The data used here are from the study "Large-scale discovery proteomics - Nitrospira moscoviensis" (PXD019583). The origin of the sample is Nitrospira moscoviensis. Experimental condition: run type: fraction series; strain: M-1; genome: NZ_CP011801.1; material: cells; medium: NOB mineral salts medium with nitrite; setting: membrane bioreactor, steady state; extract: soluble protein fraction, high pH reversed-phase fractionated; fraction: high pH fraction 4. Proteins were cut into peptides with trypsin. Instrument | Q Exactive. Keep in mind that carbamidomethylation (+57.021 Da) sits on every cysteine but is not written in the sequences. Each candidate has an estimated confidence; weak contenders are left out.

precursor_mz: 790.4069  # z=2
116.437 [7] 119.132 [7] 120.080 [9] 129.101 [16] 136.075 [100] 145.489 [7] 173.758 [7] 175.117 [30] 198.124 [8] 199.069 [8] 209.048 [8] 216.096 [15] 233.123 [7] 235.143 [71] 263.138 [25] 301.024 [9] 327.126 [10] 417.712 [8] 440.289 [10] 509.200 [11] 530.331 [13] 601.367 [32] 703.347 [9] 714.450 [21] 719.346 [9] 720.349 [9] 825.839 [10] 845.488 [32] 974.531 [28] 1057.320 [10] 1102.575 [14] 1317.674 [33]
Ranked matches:
1. YVTNQEMIALIER: confident
Modified residues: none
Calculated monoisotopic mass: 1578.8076 Da
Share of listed intensity explained: 70%
Taxon: Nitrospira moscoviensis
Observed mass: 1578.799 Da
Identified fragments:
175.117 → y1
530.331 → y4
601.367 → y5
714.450 → y6
845.488 → y7
974.531 → y8
1102.575 → y9
1317.674 → y11
263.138 → b2
235.143 → a2
216.096 → internal TN
136.075 → imm(Y)